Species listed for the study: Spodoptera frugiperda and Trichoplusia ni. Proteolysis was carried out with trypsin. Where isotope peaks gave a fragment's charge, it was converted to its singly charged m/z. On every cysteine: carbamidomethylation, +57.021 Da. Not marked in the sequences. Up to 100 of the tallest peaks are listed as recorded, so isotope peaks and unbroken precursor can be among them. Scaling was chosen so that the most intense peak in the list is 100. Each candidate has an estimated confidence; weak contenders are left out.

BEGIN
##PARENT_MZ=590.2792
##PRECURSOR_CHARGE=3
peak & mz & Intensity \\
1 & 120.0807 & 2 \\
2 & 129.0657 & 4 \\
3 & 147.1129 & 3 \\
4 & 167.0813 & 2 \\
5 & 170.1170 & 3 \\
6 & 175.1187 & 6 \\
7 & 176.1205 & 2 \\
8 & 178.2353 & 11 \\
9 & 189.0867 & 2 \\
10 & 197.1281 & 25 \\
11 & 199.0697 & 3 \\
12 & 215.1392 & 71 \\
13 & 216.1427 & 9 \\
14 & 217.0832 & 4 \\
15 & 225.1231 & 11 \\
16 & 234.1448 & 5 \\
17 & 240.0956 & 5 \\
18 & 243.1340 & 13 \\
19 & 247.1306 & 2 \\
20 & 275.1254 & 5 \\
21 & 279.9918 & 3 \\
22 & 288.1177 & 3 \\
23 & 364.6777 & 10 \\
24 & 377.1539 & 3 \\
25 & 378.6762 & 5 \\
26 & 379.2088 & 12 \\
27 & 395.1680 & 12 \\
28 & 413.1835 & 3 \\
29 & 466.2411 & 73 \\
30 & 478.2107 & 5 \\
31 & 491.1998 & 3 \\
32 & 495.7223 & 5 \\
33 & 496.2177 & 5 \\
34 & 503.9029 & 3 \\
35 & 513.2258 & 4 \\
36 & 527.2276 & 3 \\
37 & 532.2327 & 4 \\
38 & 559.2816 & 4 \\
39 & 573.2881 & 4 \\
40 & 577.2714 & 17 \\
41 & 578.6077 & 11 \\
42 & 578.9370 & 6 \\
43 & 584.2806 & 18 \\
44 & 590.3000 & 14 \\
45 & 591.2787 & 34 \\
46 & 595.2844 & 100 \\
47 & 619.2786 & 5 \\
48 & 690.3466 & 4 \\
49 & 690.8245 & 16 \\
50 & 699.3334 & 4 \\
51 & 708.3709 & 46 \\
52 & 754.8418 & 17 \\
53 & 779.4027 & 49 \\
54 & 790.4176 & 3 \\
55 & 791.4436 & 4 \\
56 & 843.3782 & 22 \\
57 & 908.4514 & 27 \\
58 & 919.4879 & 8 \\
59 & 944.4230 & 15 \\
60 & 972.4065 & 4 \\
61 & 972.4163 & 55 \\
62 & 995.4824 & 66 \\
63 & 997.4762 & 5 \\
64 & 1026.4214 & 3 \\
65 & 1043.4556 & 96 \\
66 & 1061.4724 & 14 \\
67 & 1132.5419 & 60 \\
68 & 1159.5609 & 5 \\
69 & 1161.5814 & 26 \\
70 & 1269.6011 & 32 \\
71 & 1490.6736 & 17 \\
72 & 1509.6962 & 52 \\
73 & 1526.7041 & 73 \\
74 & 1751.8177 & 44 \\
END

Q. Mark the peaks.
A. 175.1187 y(1) +R, 379.2088 y(3) +GF, 466.2411 y(4) +S, 595.2844 y(5) +E, 708.3709 y(6) +L, 779.4027 y(7) +A, 908.4514 y(8) +E, 995.4824 y(9) +S, 1132.5419 y(10) +H, 1269.6011 y(11) +H, 699.3334 y(12)++ +Q, 1526.7041 y(13) +E, 243.1340 b(2) +EI, 495.7223 b(8)++, 1061.4724 b(9) +A, 577.2714 y(5)-H2O, 690.8245 y(12)-NH3++, 754.8418 y(13)-H2O++, 225.1231 b(2)-H2O, 619.2786 b(5)-H2O, 378.6762 b(6)-H2O++, 843.3782 b(7)-H2O, 972.4163 b(8)-H2O, 1043.4556 b(9)-H2O, 215.1392 a(2), 584.2806 precursor-H2O+++, 189.0867 int. SE-CO, 217.0832 int. SE, 247.1306 int. HH-CO, 275.1254 int. HH, 288.1177 int. SEA, 395.1680 int. EQH, 491.1998 int. HHSE, 120.0807 Imm-F, 216.1427 a(2) 13C

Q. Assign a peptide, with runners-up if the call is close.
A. {"EIEQHHSEALESGFR": "very high"}

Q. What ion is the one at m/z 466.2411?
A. m/z: 466.2411 | Ion: y(4) | Description: the last 4 residues (SGFR), charge 1+